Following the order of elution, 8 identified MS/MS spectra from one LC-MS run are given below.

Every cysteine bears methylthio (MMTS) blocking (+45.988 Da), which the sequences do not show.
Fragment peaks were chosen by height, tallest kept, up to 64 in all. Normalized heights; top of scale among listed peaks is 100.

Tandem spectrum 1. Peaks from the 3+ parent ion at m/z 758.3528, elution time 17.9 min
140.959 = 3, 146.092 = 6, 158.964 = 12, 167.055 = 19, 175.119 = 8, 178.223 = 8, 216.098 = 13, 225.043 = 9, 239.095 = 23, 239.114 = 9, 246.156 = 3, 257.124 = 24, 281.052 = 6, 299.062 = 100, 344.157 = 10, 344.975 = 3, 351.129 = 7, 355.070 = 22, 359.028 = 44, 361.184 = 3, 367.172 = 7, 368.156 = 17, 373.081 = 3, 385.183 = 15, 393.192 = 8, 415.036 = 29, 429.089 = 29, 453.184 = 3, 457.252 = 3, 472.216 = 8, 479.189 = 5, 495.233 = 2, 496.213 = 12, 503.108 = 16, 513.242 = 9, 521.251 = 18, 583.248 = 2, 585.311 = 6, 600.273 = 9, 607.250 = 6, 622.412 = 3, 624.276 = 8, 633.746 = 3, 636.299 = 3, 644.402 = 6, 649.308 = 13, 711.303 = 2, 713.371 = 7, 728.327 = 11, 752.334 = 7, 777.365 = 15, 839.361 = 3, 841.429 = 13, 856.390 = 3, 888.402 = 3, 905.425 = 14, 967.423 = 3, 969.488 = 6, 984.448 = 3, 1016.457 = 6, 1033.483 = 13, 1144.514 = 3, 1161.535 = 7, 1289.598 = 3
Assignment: SQQQQQQQQQQQQQQM(+15.99)AR (prob. 99%)
Peak identities:
140.959 = 3 n/a, 146.092 = 6 n/a, 158.964 = 12 n/a, 167.055 = 19 n/a, 175.119 = 8 y1+, 178.223 = 8 n/a, 216.098 = 13 b2+, 225.043 = 9 n/a, 239.095 = 23 n/a, 239.114 = 9 n/a, 246.156 = 3 y2+, 257.124 = 24 n/a, 281.052 = 6 n/a, 299.062 = 100 n/a, 344.157 = 10 b3+, 344.975 = 3 n/a, 351.129 = 7 n/a, 355.070 = 22 n/a, 359.028 = 44 n/a, 361.184 = 3 n/a, 367.172 = 7 n/a, 368.156 = 17 n/a, 373.081 = 3 n/a, 385.183 = 15 QQQ internal, 393.192 = 8 y3+, 415.036 = 29 n/a, 429.089 = 29 n/a, 453.184 = 3 n/a, 457.252 = 3 y4-CH4SO+, 472.216 = 8 b4+, 479.189 = 5 n/a, 495.233 = 2 n/a, 496.213 = 12 n/a, 503.108 = 16 n/a, 513.242 = 9 QQQQ internal, 521.251 = 18 y4+, 583.248 = 2 b5-NH3+, 585.311 = 6 y5-CH4SO+, 600.273 = 9 b5+, 607.250 = 6 n/a, 622.412 = 3 n/a, 624.276 = 8 n/a, 633.746 = 3 n/a, 636.299 = 3 n/a, 644.402 = 6 n/a, 649.308 = 13 y5+, 711.303 = 2 b6-NH3+, 713.371 = 7 y6-CH4SO+, 728.327 = 11 b6+, 752.334 = 7 n/a, 777.365 = 15 y6+, 839.361 = 3 b7-NH3+, 841.429 = 13 y7-CH4SO+, 856.390 = 3 b7+, 888.402 = 3 y7-NH3+, 905.425 = 14 y7+, 967.423 = 3 b8-NH3+, 969.488 = 6 y8-CH4SO+, 984.448 = 3 b8+, 1016.457 = 6 y8-NH3+, 1033.483 = 13 y8+, 1144.514 = 3 y9-NH3+, 1161.535 = 7 y9+, 1289.598 = 3 y10+

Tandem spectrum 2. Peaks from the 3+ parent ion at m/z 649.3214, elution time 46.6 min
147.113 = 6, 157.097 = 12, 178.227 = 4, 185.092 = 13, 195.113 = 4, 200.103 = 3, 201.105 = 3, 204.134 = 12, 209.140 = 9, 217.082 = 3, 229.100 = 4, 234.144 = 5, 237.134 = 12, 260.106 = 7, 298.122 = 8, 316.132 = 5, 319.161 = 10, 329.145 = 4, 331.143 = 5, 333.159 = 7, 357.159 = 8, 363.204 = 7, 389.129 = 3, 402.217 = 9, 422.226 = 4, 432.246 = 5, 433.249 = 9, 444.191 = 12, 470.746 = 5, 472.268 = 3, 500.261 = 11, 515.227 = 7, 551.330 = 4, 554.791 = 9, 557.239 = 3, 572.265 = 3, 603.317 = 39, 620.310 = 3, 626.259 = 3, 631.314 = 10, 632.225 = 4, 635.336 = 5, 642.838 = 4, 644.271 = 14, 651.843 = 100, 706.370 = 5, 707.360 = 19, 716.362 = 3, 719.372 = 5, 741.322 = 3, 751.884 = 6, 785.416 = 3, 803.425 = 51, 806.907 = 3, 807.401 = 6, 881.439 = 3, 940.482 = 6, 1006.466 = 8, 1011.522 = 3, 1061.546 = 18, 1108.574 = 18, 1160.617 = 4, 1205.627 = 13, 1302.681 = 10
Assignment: SPMQAEPPPAHPAAAASTSK (prob. 98%)
Peak identities:
147.113 = 6 y1+, 157.097 = 12 a2+, 178.227 = 4 n/a, 185.092 = 13 b2+, 195.113 = 4 PP internal, 200.103 = 3 QA internal, 201.105 = 3 PM-CO internal, 204.134 = 12 n/a, 209.140 = 9 n/a, 217.082 = 3 n/a, 229.100 = 4 PM internal, 234.144 = 5 y2+, 237.134 = 12 n/a, 260.106 = 7 MQ internal, 298.122 = 8 b3-H2O+, 316.132 = 5 b3+, 319.161 = 10 n/a, 329.145 = 4 QAE internal, 331.143 = 5 MQA internal, 333.159 = 7 n/a, 357.159 = 8 PMQ internal, 363.204 = 7 PPPA internal, 389.129 = 3 n/a, 402.217 = 9 y9++, 422.226 = 4 y4+, 432.246 = 5 n/a, 433.249 = 9 n/a, 444.191 = 12 b4+, 470.746 = 5 y10++, 472.268 = 3 n/a, 500.261 = 11 PPPAH internal, 515.227 = 7 b5+, 551.330 = 4 n/a, 554.791 = 9 y12++, 557.239 = 3 PMQAE internal, 572.265 = 3 b11++, 603.317 = 39 y13++, 620.310 = 3 y19+++, 626.259 = 3 b6-H2O+, 631.314 = 10 n/a, 632.225 = 4 n/a, 635.336 = 5 y7+, 642.838 = 4 y14-H2O++, 644.271 = 14 b6+, 651.843 = 100 y14++, 706.370 = 5 y8+, 707.360 = 19 y15-H2O++, 716.362 = 3 y15++, 719.372 = 5 n/a, 741.322 = 3 b7+, 751.884 = 6 y16++, 785.416 = 3 y9-H2O+, 803.425 = 51 y9+, 806.907 = 3 y17-H2O++, 807.401 = 6 y17-NH3++, 881.439 = 3 y18++, 940.482 = 6 y10+, 1006.466 = 8 b10+, 1011.522 = 3 y11+, 1061.546 = 18 n/a, 1108.574 = 18 y12+, 1160.617 = 4 n/a, 1205.627 = 13 y13+, 1302.681 = 10 y14+

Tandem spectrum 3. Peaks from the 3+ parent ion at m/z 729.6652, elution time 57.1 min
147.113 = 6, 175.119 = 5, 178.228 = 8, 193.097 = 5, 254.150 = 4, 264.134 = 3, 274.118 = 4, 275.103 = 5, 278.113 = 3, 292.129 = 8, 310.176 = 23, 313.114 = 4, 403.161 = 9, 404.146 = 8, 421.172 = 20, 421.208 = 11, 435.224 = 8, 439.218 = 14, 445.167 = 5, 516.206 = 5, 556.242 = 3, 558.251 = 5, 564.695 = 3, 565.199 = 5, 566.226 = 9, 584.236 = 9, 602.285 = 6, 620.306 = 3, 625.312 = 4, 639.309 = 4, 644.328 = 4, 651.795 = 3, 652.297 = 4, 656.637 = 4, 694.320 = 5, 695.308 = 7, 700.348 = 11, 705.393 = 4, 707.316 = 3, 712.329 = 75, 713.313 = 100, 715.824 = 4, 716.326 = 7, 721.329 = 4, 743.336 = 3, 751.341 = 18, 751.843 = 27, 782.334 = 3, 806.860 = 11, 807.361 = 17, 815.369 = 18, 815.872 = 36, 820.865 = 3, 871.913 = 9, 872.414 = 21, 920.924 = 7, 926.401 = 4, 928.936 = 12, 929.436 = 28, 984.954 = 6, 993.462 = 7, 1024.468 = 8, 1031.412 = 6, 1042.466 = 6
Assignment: DSQNLQAQEEERDFHNAR (prob. 90%)
Peak identities:
147.113 = 6 n/a, 175.119 = 5 y1+, 178.228 = 8 n/a, 193.097 = 5 n/a, 254.150 = 4 n/a, 264.134 = 3 n/a, 274.118 = 4 n/a, 275.103 = 5 n/a, 278.113 = 3 n/a, 292.129 = 8 n/a, 310.176 = 23 n/a, 313.114 = 4 b3-H2O+, 403.161 = 9 n/a, 404.146 = 8 n/a, 421.172 = 20 n/a, 421.208 = 11 n/a, 435.224 = 8 n/a, 439.218 = 14 n/a, 445.167 = 5 b4+, 516.206 = 5 n/a, 556.242 = 3 n/a, 558.251 = 5 b5+, 564.695 = 3 n/a, 565.199 = 5 n/a, 566.226 = 9 n/a, 584.236 = 9 n/a, 602.285 = 6 n/a, 620.306 = 3 n/a, 625.312 = 4 n/a, 639.309 = 4 n/a, 644.328 = 4 y5+, 651.795 = 3 y10++, 652.297 = 4 y10++ isotope, 656.637 = 4 n/a, 694.320 = 5 n/a, 695.308 = 7 n/a, 700.348 = 11 n/a, 705.393 = 4 n/a, 707.316 = 3 y11-NH3++, 712.329 = 75 n/a, 713.313 = 100 n/a, 715.824 = 4 y11++, 716.326 = 7 y11++ isotope, 721.329 = 4 n/a, 743.336 = 3 n/a, 751.341 = 18 y12++, 751.843 = 27 y12++ isotope, 782.334 = 3 n/a, 806.860 = 11 y13-NH3++, 807.361 = 17 y13-NH3++ isotope, 815.369 = 18 y13++, 815.872 = 36 y13++ isotope, 820.865 = 3 n/a, 871.913 = 9 y14++, 872.414 = 21 n/a, 920.924 = 7 n/a, 926.401 = 4 n/a, 928.936 = 12 y15++, 929.436 = 28 n/a, 984.954 = 6 n/a, 993.462 = 7 n/a, 1024.468 = 8 n/a, 1031.412 = 6 n/a, 1042.466 = 6 n/a

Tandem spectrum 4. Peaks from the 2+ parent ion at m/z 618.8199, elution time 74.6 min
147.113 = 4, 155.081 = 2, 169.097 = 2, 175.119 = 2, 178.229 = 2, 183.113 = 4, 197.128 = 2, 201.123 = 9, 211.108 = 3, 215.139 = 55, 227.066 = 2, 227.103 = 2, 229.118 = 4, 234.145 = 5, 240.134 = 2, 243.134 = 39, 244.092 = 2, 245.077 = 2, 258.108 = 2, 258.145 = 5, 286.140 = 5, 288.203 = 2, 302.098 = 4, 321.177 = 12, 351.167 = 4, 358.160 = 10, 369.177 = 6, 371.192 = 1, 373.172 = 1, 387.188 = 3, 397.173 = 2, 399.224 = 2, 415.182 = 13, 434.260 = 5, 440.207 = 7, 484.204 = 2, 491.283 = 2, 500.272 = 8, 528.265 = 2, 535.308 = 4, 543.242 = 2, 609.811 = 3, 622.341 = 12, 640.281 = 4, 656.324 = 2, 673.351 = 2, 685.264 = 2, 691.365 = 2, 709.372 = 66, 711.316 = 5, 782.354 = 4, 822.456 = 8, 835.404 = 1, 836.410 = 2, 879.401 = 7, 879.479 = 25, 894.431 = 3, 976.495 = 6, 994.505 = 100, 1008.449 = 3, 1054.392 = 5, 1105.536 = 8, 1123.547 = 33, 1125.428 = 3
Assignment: IEDGISSTLSSK (prob. 99%)
Peak identities:
147.113 = 4 y1+, 155.081 = 2 n/a, 169.097 = 2 n/a, 175.119 = 2 n/a, 178.229 = 2 n/a, 183.113 = 4 IS-H2O internal, 197.128 = 2 n/a, 201.123 = 9 IS internal, 211.108 = 3 n/a, 215.139 = 55 a2+, 227.066 = 2 ED-H2O internal, 227.103 = 2 n/a, 229.118 = 4 n/a, 234.145 = 5 y2+, 240.134 = 2 GIS-H2O internal, 243.134 = 39 b2+, 244.092 = 2 n/a, 245.077 = 2 ED internal, 258.108 = 2 n/a, 258.145 = 5 GIS internal, 286.140 = 5 DGI internal, 288.203 = 2 n/a, 302.098 = 4 EDG internal, 321.177 = 12 y3+, 351.167 = 4 n/a, 358.160 = 10 b3+, 369.177 = 6 n/a, 371.192 = 1 n/a, 373.172 = 1 DGIS internal, 387.188 = 3 a4+, 397.173 = 2 b4-H2O+, 399.224 = 2 n/a, 415.182 = 13 b4+, 434.260 = 5 y4+, 440.207 = 7 n/a, 484.204 = 2 n/a, 491.283 = 2 n/a, 500.272 = 8 a5+, 528.265 = 2 b5+, 535.308 = 4 y5+, 543.242 = 2 n/a, 609.811 = 3 precursor-H2O++, 622.341 = 12 y6+, 640.281 = 4 n/a, 656.324 = 2 n/a, 673.351 = 2 n/a, 685.264 = 2 n/a, 691.365 = 2 y7-H2O+, 709.372 = 66 y7+, 711.316 = 5 n/a, 782.354 = 4 n/a, 822.456 = 8 y8+, 835.404 = 1 n/a, 836.410 = 2 n/a, 879.401 = 7 n/a, 879.479 = 25 y9+, 894.431 = 3 n/a, 976.495 = 6 y10-H2O+, 994.505 = 100 y10+, 1008.449 = 3 n/a, 1054.392 = 5 n/a, 1105.536 = 8 y11-H2O+, 1123.547 = 33 y11+, 1125.428 = 3 n/a

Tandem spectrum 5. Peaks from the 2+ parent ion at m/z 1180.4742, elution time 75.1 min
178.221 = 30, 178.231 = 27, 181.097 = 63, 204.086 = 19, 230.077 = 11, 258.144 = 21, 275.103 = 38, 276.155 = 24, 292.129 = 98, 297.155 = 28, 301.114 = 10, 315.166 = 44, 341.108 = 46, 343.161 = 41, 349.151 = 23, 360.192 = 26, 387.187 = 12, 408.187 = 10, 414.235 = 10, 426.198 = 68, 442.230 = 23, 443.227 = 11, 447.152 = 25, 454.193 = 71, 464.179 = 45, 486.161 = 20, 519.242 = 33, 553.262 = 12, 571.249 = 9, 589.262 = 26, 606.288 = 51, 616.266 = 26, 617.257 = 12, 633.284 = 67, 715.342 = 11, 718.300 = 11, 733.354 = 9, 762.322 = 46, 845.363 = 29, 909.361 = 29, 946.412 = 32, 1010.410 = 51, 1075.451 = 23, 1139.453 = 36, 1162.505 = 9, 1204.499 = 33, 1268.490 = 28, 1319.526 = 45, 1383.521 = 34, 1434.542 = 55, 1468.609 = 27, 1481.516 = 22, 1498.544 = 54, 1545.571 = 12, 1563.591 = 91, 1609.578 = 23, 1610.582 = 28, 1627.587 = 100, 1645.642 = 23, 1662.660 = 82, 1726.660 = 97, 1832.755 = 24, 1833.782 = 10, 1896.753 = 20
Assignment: YQGDGIVEDDEETM(+15.99)ENNEEK (prob. 99%)
Peak identities:
178.221 = 30 n/a, 178.231 = 27 n/a, 181.097 = 63 n/a, 204.086 = 19 n/a, 230.077 = 11 GDG internal, 258.144 = 21 y2-H2O+, 275.103 = 38 b2-NH3+, 276.155 = 24 y2+, 292.129 = 98 b2+, 297.155 = 28 n/a, 301.114 = 10 QGD internal, 315.166 = 44 n/a, 341.108 = 46 n/a, 343.161 = 41 GDGI internal, 349.151 = 23 b3+, 360.192 = 26 n/a, 387.187 = 12 y3-H2O+, 408.187 = 10 n/a, 414.235 = 10 n/a, 426.198 = 68 n/a, 442.230 = 23 n/a, 443.227 = 11 n/a, 447.152 = 25 b4-NH3+, 454.193 = 71 n/a, 464.179 = 45 b4+, 486.161 = 20 n/a, 519.242 = 33 y4+, 553.262 = 12 n/a, 571.249 = 9 n/a, 589.262 = 26 n/a, 606.288 = 51 n/a, 616.266 = 26 b6-H2O+, 617.257 = 12 b6-NH3+, 633.284 = 67 y5+, 715.342 = 11 b7-H2O+, 718.300 = 11 n/a, 733.354 = 9 b7+, 762.322 = 46 y6+, 845.363 = 29 b8-NH3+, 909.361 = 29 y7+, 946.412 = 32 y8-CH4SO+, 1010.410 = 51 y8+, 1075.451 = 23 y9-CH4SO+, 1139.453 = 36 y9+, 1162.505 = 9 n/a, 1204.499 = 33 y10-CH4SO+, 1268.490 = 28 y10+, 1319.526 = 45 y11-CH4SO+, 1383.521 = 34 y11+, 1434.542 = 55 b13-NH3+, 1468.609 = 27 n/a, 1481.516 = 22 y12-NH3+, 1498.544 = 54 y12+, 1545.571 = 12 n/a, 1563.591 = 91 y13-CH4SO+, 1609.578 = 23 y13-H2O+, 1610.582 = 28 y13-H2O+ isotope, 1627.587 = 100 y13+, 1645.642 = 23 n/a, 1662.660 = 82 y14-CH4SO+, 1726.660 = 97 y14+, 1832.755 = 24 y16-CH4SO+, 1833.782 = 10 n/a, 1896.753 = 20 y16+

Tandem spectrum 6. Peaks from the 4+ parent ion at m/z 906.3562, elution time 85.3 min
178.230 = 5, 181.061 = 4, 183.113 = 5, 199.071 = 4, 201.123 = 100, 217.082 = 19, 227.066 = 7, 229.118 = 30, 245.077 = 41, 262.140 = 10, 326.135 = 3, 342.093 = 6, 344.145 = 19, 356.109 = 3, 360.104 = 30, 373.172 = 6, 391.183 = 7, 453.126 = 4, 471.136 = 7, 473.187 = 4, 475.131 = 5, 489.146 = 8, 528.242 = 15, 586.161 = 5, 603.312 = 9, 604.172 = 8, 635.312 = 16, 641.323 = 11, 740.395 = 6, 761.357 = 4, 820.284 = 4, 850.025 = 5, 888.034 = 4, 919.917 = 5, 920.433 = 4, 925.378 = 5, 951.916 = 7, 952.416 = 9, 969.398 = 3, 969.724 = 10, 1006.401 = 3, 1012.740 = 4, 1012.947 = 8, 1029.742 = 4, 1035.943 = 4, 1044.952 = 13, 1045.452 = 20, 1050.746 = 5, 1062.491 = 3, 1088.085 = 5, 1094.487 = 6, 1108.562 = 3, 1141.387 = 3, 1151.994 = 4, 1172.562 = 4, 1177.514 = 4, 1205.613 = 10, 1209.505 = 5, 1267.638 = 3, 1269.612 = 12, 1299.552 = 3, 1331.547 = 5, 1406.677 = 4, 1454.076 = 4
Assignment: DLDEDEDEDEDDVGEHEDDHPGM(+15.99)EVVLHEDK (prob. 99%)
Peak identities:
178.230 = 5 n/a, 181.061 = 4 n/a, 183.113 = 5 n/a, 199.071 = 4 n/a, 201.123 = 100 a2+, 217.082 = 19 DE-CO internal, 227.066 = 7 DE-H2O internal, 229.118 = 30 b2+, 245.077 = 41 DE internal, 262.140 = 10 y2+, 326.135 = 3 b3-H2O+, 342.093 = 6 DED-H2O internal, 344.145 = 19 b3+, 356.109 = 3 n/a, 360.104 = 30 DED internal, 373.172 = 6 y3-H2O+, 391.183 = 7 y3+, 453.126 = 4 n/a, 471.136 = 7 n/a, 473.187 = 4 b4+, 475.131 = 5 DEDD internal, 489.146 = 8 DEDE internal, 528.242 = 15 y4+, 586.161 = 5 n/a, 603.312 = 9 y11-CH4SO++, 604.172 = 8 n/a, 635.312 = 16 y11++, 641.323 = 11 y5+, 740.395 = 6 y6+, 761.357 = 4 y13++, 820.284 = 4 n/a, 850.025 = 5 n/a, 888.034 = 4 y23+++, 919.917 = 5 y16-CH4SO++, 920.433 = 4 n/a, 925.378 = 5 n/a, 951.916 = 7 y16++, 952.416 = 9 y16++ isotope, 969.398 = 3 y25+++, 969.724 = 10 y25+++ isotope, 1006.401 = 3 n/a, 1012.740 = 4 n/a, 1012.947 = 8 y18-CH4SO++, 1029.742 = 4 n/a, 1035.943 = 4 y18-H2O++, 1044.952 = 13 y18++, 1045.452 = 20 y18++ isotope, 1050.746 = 5 y27+++, 1062.491 = 3 y19-CH4SO++, 1088.085 = 5 n/a, 1094.487 = 6 y19++, 1108.562 = 3 y10-CH4SO+, 1141.387 = 3 n/a, 1151.994 = 4 y20++, 1172.562 = 4 y10+, 1177.514 = 4 y21-CH4SO++, 1205.613 = 10 y11-CH4SO+, 1209.505 = 5 y21++, 1267.638 = 3 n/a, 1269.612 = 12 y11+, 1299.552 = 3 y23-CH4SO++, 1331.547 = 5 y23++, 1406.677 = 4 y12+, 1454.076 = 4 n/a

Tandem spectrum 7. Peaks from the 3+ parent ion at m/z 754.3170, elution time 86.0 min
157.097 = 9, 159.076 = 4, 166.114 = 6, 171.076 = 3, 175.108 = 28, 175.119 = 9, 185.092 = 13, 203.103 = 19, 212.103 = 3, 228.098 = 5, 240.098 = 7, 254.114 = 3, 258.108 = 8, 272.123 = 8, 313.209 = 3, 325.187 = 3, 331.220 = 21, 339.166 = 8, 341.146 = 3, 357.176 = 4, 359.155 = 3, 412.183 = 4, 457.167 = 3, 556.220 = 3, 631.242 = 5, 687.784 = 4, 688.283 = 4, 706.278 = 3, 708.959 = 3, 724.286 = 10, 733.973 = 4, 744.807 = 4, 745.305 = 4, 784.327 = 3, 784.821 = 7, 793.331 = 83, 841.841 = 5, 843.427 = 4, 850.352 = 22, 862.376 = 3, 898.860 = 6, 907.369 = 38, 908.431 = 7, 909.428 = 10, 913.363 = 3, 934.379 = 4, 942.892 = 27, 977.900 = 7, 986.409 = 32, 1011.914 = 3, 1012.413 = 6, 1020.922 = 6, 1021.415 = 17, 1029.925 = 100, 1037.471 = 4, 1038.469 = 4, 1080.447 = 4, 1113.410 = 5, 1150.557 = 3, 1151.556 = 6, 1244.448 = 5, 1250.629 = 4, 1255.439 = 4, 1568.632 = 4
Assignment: TTSSANNPNLMYQDECDRR (prob. 99%)
Peak identities:
157.097 = 9 n/a, 159.076 = 4 SA internal, 166.114 = 6 y2++, 171.076 = 3 n/a, 175.108 = 28 a2+, 175.119 = 9 y1+, 185.092 = 13 b2-H2O+, 203.103 = 19 b2+, 212.103 = 3 NP internal, 228.098 = 5 n/a, 240.098 = 7 n/a, 254.114 = 3 n/a, 258.108 = 8 n/a, 272.123 = 8 b3-H2O+, 313.209 = 3 y2-H2O+, 325.187 = 3 PNL internal, 331.220 = 21 y2+, 339.166 = 8 n/a, 341.146 = 3 n/a, 357.176 = 4 n/a, 359.155 = 3 b4-H2O+, 412.183 = 4 n/a, 457.167 = 3 n/a, 556.220 = 3 n/a, 631.242 = 5 y9++, 687.784 = 4 y10++, 688.283 = 4 y10++ isotope, 706.278 = 3 y5-H2O+, 708.959 = 3 n/a, 724.286 = 10 y5+, 733.973 = 4 n/a, 744.807 = 4 y11++, 745.305 = 4 y11++ isotope, 784.327 = 3 y12-H2O++, 784.821 = 7 y12-NH3++, 793.331 = 83 y12++, 841.841 = 5 y13-NH3++, 843.427 = 4 n/a, 850.352 = 22 y13++, 862.376 = 3 n/a, 898.860 = 6 y14-NH3++, 907.369 = 38 y14++, 908.431 = 7 n/a, 909.428 = 10 n/a, 913.363 = 3 n/a, 934.379 = 4 y15-NH3++, 942.892 = 27 y15++, 977.900 = 7 y16-NH3++, 986.409 = 32 y16++, 1011.914 = 3 n/a, 1012.413 = 6 n/a, 1020.922 = 6 y17-H2O++, 1021.415 = 17 y17-NH3++, 1029.925 = 100 y17++, 1037.471 = 4 n/a, 1038.469 = 4 n/a, 1080.447 = 4 y18++, 1113.410 = 5 y8-NH3+, 1150.557 = 3 n/a, 1151.556 = 6 n/a, 1244.448 = 5 y9-NH3+, 1250.629 = 4 n/a, 1255.439 = 4 n/a, 1568.632 = 4 y12-NH3+

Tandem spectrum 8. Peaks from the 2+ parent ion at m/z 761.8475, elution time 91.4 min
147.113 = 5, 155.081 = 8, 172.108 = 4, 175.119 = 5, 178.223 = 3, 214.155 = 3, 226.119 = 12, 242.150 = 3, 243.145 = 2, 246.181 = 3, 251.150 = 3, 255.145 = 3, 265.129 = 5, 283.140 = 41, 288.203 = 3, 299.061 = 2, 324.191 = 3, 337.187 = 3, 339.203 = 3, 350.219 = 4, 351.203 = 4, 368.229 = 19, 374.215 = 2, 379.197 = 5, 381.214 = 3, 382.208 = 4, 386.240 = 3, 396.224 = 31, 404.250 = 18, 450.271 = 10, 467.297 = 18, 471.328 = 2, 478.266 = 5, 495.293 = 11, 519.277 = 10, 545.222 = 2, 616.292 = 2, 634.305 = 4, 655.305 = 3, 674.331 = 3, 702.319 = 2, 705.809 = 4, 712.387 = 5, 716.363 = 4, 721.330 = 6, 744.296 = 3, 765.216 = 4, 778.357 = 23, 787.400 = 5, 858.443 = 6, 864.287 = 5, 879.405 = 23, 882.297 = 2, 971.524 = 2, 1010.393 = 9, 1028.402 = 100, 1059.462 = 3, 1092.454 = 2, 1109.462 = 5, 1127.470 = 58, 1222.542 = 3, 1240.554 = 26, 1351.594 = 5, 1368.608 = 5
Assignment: GPQLVCTGSDDGTVK (prob. 99%)
Peak identities:
147.113 = 5 y1+, 155.081 = 8 b2+, 172.108 = 4 n/a, 175.119 = 5 n/a, 178.223 = 3 n/a, 214.155 = 3 QL-CO internal, 226.119 = 12 PQ internal, 242.150 = 3 QL internal, 243.145 = 2 n/a, 246.181 = 3 y2+, 251.150 = 3 n/a, 255.145 = 3 a3+, 265.129 = 5 b3-H2O+, 283.140 = 41 b3+, 288.203 = 3 n/a, 299.061 = 2 n/a, 324.191 = 3 n/a, 337.187 = 3 n/a, 339.203 = 3 PQL internal, 350.219 = 4 n/a, 351.203 = 4 n/a, 368.229 = 19 a4+, 374.215 = 2 n/a, 379.197 = 5 b4-NH3+, 381.214 = 3 n/a, 382.208 = 4 n/a, 386.240 = 3 y4-H2O+, 396.224 = 31 b4+, 404.250 = 18 y4+, 450.271 = 10 n/a, 467.297 = 18 a5+, 471.328 = 2 n/a, 478.266 = 5 b5-NH3+, 495.293 = 11 b5+, 519.277 = 10 y5+, 545.222 = 2 n/a, 616.292 = 2 y6-H2O+, 634.305 = 4 y6+, 655.305 = 3 n/a, 674.331 = 3 n/a, 702.319 = 2 n/a, 705.809 = 4 n/a, 712.387 = 5 n/a, 716.363 = 4 n/a, 721.330 = 6 y7+, 744.296 = 3 n/a, 765.216 = 4 n/a, 778.357 = 23 y8+, 787.400 = 5 n/a, 858.443 = 6 n/a, 864.287 = 5 n/a, 879.405 = 23 y9+, 882.297 = 2 n/a, 971.524 = 2 n/a, 1010.393 = 9 y10-H2O+, 1028.402 = 100 y10+, 1059.462 = 3 n/a, 1092.454 = 2 n/a, 1109.462 = 5 y11-H2O+, 1127.470 = 58 y11+, 1222.542 = 3 y12-H2O+, 1240.554 = 26 y12+, 1351.594 = 5 y13-NH3+, 1368.608 = 5 y13+

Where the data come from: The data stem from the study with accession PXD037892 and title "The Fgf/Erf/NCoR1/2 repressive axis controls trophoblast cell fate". This one is from Mus musculus. The study asks how Fgf/Erk signalling inhibition in mouse trophoblast stem cells turns the repressor Erf into a partner of the NCoR1/2 co-repressor complex to drive differentiation. Flag-tagged Erf or Tbl1x was pulled down from nuclear extracts of PD0325901-treated cells and interactors were identified by mass spectrometry. These two runs are Tbl1x-3xFlag pull-downs after PD treatment. Sample details: strain: TSGFP trophoblast stem cell line; material: trophoblast stem cells; genotype: Tbl1x-3xFlag overexpression; treatment: PD0325901; dose: 3 µM; extract: anti-FLAG co-immunoprecipitation of nuclear extract, on-bead digest; method: Orbitrap Fusion Lumos. Digest: trypsin. Acquired with HCD fragmentation.